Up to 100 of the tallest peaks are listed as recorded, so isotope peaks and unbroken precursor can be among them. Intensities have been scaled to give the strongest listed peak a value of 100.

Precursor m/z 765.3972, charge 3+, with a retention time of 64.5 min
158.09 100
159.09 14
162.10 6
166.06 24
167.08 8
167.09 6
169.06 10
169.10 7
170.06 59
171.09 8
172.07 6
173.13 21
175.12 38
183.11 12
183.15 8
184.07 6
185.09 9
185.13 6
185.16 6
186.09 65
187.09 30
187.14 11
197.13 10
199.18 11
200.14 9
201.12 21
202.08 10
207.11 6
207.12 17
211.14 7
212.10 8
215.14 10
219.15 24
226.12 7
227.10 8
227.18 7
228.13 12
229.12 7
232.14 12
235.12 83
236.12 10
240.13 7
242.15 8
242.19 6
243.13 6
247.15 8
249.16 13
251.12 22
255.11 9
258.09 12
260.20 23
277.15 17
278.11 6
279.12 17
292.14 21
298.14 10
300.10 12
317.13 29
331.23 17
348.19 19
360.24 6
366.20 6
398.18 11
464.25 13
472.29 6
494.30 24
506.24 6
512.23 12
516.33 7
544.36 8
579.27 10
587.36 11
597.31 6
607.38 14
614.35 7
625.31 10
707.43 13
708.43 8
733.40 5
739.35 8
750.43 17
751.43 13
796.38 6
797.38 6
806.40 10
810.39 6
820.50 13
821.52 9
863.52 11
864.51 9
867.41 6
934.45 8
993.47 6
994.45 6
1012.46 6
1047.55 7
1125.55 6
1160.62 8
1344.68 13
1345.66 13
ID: NAMFVPHYNLNANSIIYALK at M+1
Reliability: very low
Other candidates: NAMFVPHYNLN[+0.9840]ANSIIYALK (very low); NAMFVPHYN[+0.9840]LNANSIIYALK (very low); NAMFVPHYN[+0.9840]LNANSILYALK (very low)
Precursor neutral mass: 2293.170 Da (M+1 peak)
Ion assignments for the first candidate:
m/z 158.09: a2
m/z 186.09: b2
m/z 317.13: b3
m/z 494.30: y4
m/z 260.20: y2
m/z 348.19: internal IYA
m/z 331.23: y3
m/z 607.38: y5
m/z 512.23: internal PHYN
m/z 300.10: b3-NH3
m/z 398.18: internal PHY
m/z 625.31: internal PHYNL
m/z 169.06: b2-NH3
m/z 739.35: internal PHYNLN
m/z 242.19: y2-H2O

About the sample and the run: The digest was prepared with trypsin. The fragmentation method was HCD.